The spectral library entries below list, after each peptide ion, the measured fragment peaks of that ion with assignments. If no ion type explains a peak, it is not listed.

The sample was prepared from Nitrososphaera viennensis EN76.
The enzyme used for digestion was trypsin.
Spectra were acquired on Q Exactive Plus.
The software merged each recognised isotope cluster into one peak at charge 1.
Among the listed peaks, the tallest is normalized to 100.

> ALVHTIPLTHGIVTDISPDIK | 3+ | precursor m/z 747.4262
-----
157.134/29 = a2
185.092/4 = internal SP
185.128/56 = b2
195.088/8 = internal HG
201.124/7 = internal VT
209.140/5 = internal VH-CO
211.119/4 = internal HT-CO
213.087/22 = internal PD
237.134/14 = internal VH
239.114/25 = internal HT
242.187/5 = y2-H2O
260.197/100 = y2
284.196/4 = b3
298.175/5 = internal ISP
300.120/9 = internal SPD
308.171/5 = internal HGI
326.171/6 = internal PDI
338.183/4 = internal VHT
352.199/4 = internal HTI
393.261/13 = a4
421.256/34 = b4
429.234/7 = internal IVTD
472.276/61 = y4
504.294/16 = b5-H2O
522.304/34 = b5
533.319/5 = b10-H2O++
542.316/14 = b10++
559.310/33 = y5
561.826/6 = b11-H2O++
617.378/46 = b6-H2O
619.359/3 = internal PLTHGI
627.372/15 = b12++
635.389/38 = b6
647.855/7 = y12++
672.397/28 = y6
676.906/6 = b13++
787.426/8 = y7
803.442/29 = y15++
845.531/5 = b8
888.468/55 = y8
910.522/4 = y17++
928.564/20 = b9-H2O
946.574/4 = b9
987.535/73 = y9
1047.596/6 = b20++
1100.627/11 = y10
1140.652/52 = b11
1157.641/75 = y11
1294.705/5 = y12
1568.879/11 = b15
1605.894/8 = y15
1957.082/13 = y18
-----
Confidence in the match: almost certain

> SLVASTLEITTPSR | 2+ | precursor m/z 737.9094
-----
143.118/5 = internal VA-CO
159.077/1 = internal AS
171.113/8 = internal VA
173.128/59 = a2
175.119/5 = y1
187.144/1 = internal TL-CO
201.123/100 = b2
215.139/2 = internal TL
240.134/4 = internal VAS-H2O
243.134/2 = internal LE
258.145/4 = internal VAS
282.182/3 = b3-H2O
300.192/49 = b3
343.232/1 = a4
353.218/2 = b4-H2O
359.203/34 = y3
371.231/13 = b4
373.209/1 = internal ASTL
431.215/1 = internal STLE
440.249/2 = b5-H2O
458.260/3 = b5
460.251/26 = y4
541.297/6 = b6-H2O
561.299/34 = y5
654.379/3 = b7-H2O
674.382/36 = y6
783.422/2 = b8-H2O
785.415/2 = y7-H2O
803.426/54 = y7
916.509/41 = y8
1017.557/36 = y9
1086.573/3 = y10-H2O
1104.590/60 = y10
1157.607/4 = y11-H2O
1175.625/69 = y11
1274.700/10 = y12
-----
Confidence in the match: almost certain

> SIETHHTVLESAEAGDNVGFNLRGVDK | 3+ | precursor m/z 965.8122
-----
201.123/10 = b2
239.114/3 = internal TH
262.138/14 = y2
288.118/4 = internal ESA
330.166/6 = b3
418.230/3 = y4
503.275/8 = y9++
540.279/10 = a5
550.258/7 = b5-H2O
568.276/13 = b5
677.336/8 = a6
695.853/11 = y13++
705.334/16 = b6
801.458/11 = y7
806.377/8 = b7
839.390/4 = b16++
877.450/6 = a8
887.428/17 = b8-H2O
905.445/22 = b8
937.435/5 = b18-NH3++
945.943/9 = b18++
948.523/10 = y8
959.814/4 = p-H2O+++
988.534/5 = y9-NH3
996.007/5 = y19++
1005.547/100 = y9
1018.530/12 = b9
1096.048/12 = y21++
1104.617/17 = y10
1147.567/47 = b10
1216.594/28 = b11-H2O
1218.663/17 = y11
1234.603/15 = b11
1287.638/29 = b12-H2O
1305.641/15 = b12
1333.679/11 = y12
1390.708/41 = y13
1434.690/49 = b13
1461.738/36 = y14
1505.727/26 = b14
1590.776/5 = y15
1677.772/17 = b16
1791.813/21 = b17
1877.902/4 = y18
2328.159/38 = y22
2465.237/5 = y23
-----
Confidence in the match: almost certain